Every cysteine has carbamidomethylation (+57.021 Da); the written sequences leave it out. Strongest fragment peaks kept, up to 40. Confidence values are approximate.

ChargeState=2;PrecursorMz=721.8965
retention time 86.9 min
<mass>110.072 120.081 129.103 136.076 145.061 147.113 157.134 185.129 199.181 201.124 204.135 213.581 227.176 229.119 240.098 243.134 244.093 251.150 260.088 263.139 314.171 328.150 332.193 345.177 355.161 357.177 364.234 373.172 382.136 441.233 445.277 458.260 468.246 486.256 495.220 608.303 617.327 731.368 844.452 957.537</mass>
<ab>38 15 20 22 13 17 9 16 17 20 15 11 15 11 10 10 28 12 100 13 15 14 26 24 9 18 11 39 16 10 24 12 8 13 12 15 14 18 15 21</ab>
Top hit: SGDLILLNGDLGAGK (prob. 0.99)
Chemical formula: C62H107N17O22
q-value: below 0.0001
Neutral mass: 1441.778 Da
Fragment matches: 260.088 b3 | 373.172 b4 | 332.193 y4 | 345.177 a4 | 445.277 y5 | 957.537 y10 | 201.124 DL-CO internal | 129.103 y1-H2O | 731.368 y8 | 357.177 DLGA internal | 147.113 y1 | 199.181 LI-CO internal | 844.452 y9 | 204.135 y2 | 227.176 LI internal | 617.327 y7 | 486.256 b5 | 145.061 b2 | 458.260 a5 | 229.119 DL internal | 355.161 b4-H2O | 468.246 b5-H2O

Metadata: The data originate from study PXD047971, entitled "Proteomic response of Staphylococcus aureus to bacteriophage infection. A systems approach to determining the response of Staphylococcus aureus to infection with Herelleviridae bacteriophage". The material is from Staphylococcus aureus. Conditions of this sample: strain: SA191REV (sequence type 239); material: cells; medium: LB. The digesting enzyme was trypsin. Tandem mass spectra were obtained on Q Exactive HF.